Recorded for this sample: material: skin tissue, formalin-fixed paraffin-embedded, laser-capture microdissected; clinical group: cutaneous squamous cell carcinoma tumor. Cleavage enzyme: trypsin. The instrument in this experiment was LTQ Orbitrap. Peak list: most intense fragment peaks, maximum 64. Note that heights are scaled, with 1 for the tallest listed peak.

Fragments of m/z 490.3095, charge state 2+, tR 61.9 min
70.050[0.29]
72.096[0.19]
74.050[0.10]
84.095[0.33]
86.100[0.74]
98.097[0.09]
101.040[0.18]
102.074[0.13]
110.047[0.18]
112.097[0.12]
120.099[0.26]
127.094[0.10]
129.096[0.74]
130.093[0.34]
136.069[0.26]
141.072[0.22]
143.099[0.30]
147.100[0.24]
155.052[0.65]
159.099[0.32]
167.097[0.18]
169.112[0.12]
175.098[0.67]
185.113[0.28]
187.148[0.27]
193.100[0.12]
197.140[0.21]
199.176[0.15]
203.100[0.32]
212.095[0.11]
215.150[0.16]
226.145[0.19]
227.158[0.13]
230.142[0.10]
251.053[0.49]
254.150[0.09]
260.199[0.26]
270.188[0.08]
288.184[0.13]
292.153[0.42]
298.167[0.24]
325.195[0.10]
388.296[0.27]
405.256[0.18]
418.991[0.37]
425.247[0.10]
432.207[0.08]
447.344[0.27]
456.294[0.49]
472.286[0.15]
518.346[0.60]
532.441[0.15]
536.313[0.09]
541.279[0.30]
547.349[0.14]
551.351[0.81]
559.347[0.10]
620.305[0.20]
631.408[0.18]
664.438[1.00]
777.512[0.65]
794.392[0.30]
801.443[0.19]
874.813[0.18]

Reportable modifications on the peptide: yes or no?
No modification to report.

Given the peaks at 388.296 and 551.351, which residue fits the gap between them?
With a residue mass of 163.063, tyrosine (Y) matches the gap of 163.055.

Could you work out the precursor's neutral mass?
M = (m/z − 1.00728) × 2 = 978.604 Da.

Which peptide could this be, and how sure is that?
TTILYKLK
Est. probability: 0.98
Competing matches: nothing close

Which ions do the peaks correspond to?
203.100 → b2
260.199 → y2
388.296 → y3
551.351 → y4
664.438 → y5
777.512 → y6

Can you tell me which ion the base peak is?
Peak m/z 664.438 -> y5: the last 5 residues (LYKLK), charge 1+.

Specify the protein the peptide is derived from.
ADP-ribosylation factor 1 (ARF1, P84077), residues 31 to 38 (other genes whose proteins hold it: 6).

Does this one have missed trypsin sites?
Yes, 1; the enzyme did not cut after K6.